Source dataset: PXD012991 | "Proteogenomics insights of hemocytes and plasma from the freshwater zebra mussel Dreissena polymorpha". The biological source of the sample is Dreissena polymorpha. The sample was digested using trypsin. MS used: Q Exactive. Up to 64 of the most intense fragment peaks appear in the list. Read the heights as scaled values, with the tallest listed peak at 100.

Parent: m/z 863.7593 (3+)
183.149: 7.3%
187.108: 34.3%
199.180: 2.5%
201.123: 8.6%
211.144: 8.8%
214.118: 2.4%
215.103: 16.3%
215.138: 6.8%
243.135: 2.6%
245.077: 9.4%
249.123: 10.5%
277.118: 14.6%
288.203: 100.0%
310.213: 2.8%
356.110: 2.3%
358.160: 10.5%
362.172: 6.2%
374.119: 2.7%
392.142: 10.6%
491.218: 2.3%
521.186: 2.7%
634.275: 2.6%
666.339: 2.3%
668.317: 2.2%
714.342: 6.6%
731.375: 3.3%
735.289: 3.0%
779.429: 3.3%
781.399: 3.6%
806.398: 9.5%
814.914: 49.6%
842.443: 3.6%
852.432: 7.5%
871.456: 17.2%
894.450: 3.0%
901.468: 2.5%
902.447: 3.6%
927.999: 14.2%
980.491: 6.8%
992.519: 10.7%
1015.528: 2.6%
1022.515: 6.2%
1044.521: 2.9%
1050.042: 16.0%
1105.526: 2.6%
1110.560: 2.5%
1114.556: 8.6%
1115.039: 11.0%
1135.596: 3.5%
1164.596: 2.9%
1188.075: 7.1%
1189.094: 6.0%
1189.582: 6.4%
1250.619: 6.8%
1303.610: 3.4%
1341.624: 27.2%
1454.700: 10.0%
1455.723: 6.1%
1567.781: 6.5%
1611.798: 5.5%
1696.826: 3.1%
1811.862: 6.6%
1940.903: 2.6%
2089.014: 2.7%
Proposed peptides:
- DVFEDELIPLVEEC(+57.02)GRVWDLR - 90%
Modified residues: carbamidomethylation on C14
Formula: C115H177N29O37S
Monoisotopic mass: 2588.2581 Da
Intensity explained: 65%
Bond coverage: 8 of 20
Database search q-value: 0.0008
From protein: RRM domain-containing protein (DPMN_042834, A0A9D4HZ43)
Residues: 169-189
Neutral mass: 2588.256 Da
Order not shown by the fragments: D1-V2, P9-D19, L20-R21
Interpreted peaks:
y2 288.203
y13(2+) 814.914
a2 187.108
y14(2+) 871.456
b2 215.103
y17(2+) 1050.042
internal-FE 277.118
y15(2+) 927.999
y16(2+) 992.519
internal-DEL 358.160
internal-FE-28 249.123
y13-17(2+) 806.398
internal-ED 245.077
internal-IP 211.144
y18(2+) 1114.556
internal-IP-28 183.149
internal-EL-28 215.138
b3 362.172
y13-17 1611.798
b6 735.289
internal-PLV 310.213
internal-FEDE 521.186
internal-EDE 374.119
internal-EL 243.135
internal-EDE-18 356.110
b4 491.218